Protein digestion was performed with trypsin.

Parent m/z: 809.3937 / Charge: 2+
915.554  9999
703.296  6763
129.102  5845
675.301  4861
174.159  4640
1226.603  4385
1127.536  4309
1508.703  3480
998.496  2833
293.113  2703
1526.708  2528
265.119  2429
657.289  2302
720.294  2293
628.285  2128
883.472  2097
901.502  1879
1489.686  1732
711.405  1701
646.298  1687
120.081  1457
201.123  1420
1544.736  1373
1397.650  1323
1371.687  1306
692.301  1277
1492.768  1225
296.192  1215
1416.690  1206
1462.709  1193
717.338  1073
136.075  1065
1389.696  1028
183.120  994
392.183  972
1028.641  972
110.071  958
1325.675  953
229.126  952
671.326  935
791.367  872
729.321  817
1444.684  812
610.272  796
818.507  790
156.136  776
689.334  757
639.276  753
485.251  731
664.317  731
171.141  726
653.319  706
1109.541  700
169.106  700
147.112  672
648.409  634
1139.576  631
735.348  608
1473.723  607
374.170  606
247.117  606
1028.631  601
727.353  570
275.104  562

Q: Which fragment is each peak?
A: y3 +YFR (485.25) | y7 (883.47) | y8 +D (998.50) | y9 +E (1127.54) | y10 +V (1226.60) | y11 +V (1325.68) | b2 +EY (293.11) | b3 +V (392.18) | b2-H2O (275.10) | b3-H2O (374.17) | a2 (265.12) | F immonium (120.08) | Y immonium (136.08)

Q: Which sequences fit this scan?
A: EYVVEDGDIIYFR
Estimated confidence: 99%
Could also be: none

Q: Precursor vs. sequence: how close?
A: Compared with the calculated m/z (809.3934), the error amounts to +0.4 ppm.

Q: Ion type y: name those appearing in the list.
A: y3, y7, y8, y9, y10 and y11.

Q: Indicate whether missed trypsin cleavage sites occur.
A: Missed sites: 0.